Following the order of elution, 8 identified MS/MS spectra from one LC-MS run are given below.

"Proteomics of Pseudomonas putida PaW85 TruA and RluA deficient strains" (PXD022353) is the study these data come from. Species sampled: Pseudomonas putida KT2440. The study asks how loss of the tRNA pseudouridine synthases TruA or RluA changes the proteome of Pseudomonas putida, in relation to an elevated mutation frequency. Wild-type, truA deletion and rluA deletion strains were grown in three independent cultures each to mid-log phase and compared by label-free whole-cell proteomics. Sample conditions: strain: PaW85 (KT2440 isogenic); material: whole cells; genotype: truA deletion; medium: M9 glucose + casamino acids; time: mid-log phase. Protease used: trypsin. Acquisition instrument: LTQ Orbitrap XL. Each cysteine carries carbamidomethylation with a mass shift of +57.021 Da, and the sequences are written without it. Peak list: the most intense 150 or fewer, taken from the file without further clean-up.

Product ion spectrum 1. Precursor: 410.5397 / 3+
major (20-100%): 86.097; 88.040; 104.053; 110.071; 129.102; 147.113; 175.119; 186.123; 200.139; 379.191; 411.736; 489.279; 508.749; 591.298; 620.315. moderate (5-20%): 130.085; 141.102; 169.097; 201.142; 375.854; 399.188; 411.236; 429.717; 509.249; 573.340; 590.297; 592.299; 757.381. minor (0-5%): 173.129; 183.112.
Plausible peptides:
  NVGTTHMNSLR - confident
Assignments:
186.123	a2
104.053	imm M
86.097	imm L/I
110.071	imm H
508.749	y9(2+)
620.315	y5
379.191	y6(2+)
489.279	y4
175.119	y1
429.717	y7(2+)
509.249	y9(2+)+i
757.381	y6

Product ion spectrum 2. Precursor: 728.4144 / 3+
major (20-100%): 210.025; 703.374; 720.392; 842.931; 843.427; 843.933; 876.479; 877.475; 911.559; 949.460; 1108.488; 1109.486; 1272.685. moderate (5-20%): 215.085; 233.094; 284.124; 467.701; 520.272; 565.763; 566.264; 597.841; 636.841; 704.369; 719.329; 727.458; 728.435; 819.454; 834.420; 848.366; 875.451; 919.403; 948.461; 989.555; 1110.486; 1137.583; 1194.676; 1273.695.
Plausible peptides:
  KKPLETLTPDALGVSLASTNK - fairly confident
Assignments:
876.479	y9
720.392	y7
703.374	y7-NH3
877.475	y9+i
911.559	b8
1272.685	y13
597.841	b11(2+)
520.272	y5
284.124	internal PDA
1273.695	y13+i
989.555	y10
636.841	y13(2+)
819.454	y8
1194.676	b11

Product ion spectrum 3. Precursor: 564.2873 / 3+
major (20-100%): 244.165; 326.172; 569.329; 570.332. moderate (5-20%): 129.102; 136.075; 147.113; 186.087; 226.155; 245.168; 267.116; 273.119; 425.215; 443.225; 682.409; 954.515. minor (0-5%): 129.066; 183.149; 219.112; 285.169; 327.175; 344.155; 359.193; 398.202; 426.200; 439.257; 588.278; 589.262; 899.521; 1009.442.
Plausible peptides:
  AGNTVYMSGQIPLDPK - confident
Assignments:
244.165	y2
569.329	y5
326.172	internal PLD
570.332	y5+i
273.119	internal GNT
425.215	b5-H2O
129.102	y1-H2O
136.075	imm Y
226.155	y2-H2O
245.168	y2+i
682.409	y6
954.515	y9
186.087	internal GQ
147.113	y1
443.225	b5
588.278	b6-H2O
327.175	internal PLD+i
439.257	internal IPLD
359.193	y3
589.262	b6-NH3
129.066	b2
426.200	b5-NH3
344.155	b4
1009.442	b10
285.169	y5(2+)

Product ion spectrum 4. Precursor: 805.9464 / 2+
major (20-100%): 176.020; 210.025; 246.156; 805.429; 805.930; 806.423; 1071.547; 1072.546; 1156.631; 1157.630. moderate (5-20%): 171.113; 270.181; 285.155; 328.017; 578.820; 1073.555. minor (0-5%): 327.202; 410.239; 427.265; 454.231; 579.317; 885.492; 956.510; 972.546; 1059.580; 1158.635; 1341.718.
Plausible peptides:
  GLVGQPSGGTLLVADAR - fairly confident
Assignments:
1156.631	y12
1157.630	y12+i
246.156	y2
270.181	b3
578.820	y12(2+)
171.113	b2
285.155	internal VGQ
1158.635	y12+2i
1341.718	y14
327.202	b4
972.546	y10
579.317	y12(2+)+i
1059.580	y11

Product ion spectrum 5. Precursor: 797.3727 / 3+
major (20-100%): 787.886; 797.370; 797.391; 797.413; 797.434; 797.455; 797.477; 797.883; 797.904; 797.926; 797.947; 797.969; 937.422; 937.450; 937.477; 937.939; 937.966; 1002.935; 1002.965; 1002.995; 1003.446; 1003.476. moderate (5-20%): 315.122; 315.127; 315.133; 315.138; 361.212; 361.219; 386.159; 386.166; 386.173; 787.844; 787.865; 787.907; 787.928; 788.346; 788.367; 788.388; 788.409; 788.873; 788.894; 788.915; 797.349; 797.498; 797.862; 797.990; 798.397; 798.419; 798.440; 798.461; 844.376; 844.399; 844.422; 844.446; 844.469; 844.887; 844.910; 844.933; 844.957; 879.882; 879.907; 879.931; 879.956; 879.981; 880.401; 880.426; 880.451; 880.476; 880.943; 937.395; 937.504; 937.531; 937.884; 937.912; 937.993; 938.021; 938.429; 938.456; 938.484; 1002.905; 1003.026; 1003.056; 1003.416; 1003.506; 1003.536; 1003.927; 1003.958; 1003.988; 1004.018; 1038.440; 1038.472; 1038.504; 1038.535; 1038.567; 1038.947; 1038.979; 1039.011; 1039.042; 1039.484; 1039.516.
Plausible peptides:
  ADQAMDALSQEVMARPEADSVR - fairly confident
Assignments:
937.450	y17(2+)
1002.965	y18(2+)
797.370	precursor(3+)
787.886	y14(2+)
1038.504	y19(2+)
879.931	y16(2+)
844.422	y15(2+)
315.127	b3
386.166	b4
361.219	y3

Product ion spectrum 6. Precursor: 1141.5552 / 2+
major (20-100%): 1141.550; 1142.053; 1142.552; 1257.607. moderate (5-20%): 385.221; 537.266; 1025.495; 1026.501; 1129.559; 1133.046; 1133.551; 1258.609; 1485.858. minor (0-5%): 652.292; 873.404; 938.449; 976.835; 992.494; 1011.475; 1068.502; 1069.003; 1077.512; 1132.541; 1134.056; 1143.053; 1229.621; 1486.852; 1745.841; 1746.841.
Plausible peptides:
  RLDANFFQHQPYLDEFNK - fairly confident
Assignments:
1142.053	precursor(2+)+i
1141.550	precursor(2+)
1142.552	precursor(2+)+2i
1257.607	b10
1025.495	y8
1133.046	precursor-NH3(2+)
1133.551	precursor-NH3(2+)+i
1258.609	b10+i
385.221	b3
537.266	y4
1026.501	y8+i
1129.559	b9
1069.003	b17(2+)+i
1745.841	b14
1134.056	precursor-NH3(2+)+2i
1068.502	b17(2+)
1746.841	b14+i
652.292	y5
1011.475	b16(2+)
992.494	b8
1132.541	precursor-H2O(2+)
1143.053	precursor(2+)+3i
1229.621	a10

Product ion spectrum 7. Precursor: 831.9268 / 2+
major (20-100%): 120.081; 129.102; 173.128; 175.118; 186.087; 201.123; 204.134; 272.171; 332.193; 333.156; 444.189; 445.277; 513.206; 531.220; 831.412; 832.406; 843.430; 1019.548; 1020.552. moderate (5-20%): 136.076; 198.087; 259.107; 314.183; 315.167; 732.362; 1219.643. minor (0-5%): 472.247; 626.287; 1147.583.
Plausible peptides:
  (pyro)-QFGQSIGEFQLIQGK - confident
Assignments:
1019.548	y9
186.087	internal GQ
513.206	b5-H2O
332.193	y3
173.128	internal SI-CO
204.134	y2
1020.552	y9+i
444.189	b4
531.220	b5
333.156	internal FGQ
120.081	imm F
129.102	y1-H2O
201.123	internal SI
445.277	y4
315.167	y3-NH3
314.183	y3-H2O
259.107	b2
626.287	b6-H2O

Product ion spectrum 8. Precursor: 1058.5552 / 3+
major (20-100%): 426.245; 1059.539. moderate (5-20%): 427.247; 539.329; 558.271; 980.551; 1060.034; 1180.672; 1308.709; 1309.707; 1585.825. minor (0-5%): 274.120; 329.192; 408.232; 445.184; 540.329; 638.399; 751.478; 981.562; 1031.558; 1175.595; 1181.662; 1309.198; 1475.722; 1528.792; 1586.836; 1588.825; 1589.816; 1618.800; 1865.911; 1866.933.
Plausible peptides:
  LCANVPAQHAIQTALGGYQSINDLVLPPGR - fairly confident
Assignments:
426.245	y4
427.247	y4+i
539.329	y5
1308.709	y12
1585.825	y15
1180.672	y11
980.551	y9
1309.707	y12+i
558.271	b5
1586.836	y15+i
1588.825	b15
329.192	y3
638.399	y6
540.329	y5+i
1589.816	b15+i
1865.911	b18
445.184	internal CANV
1175.595	b11
751.478	y7
1475.722	b14
408.232	y4-H2O
981.562	y9+i
274.120	b2
1528.792	y14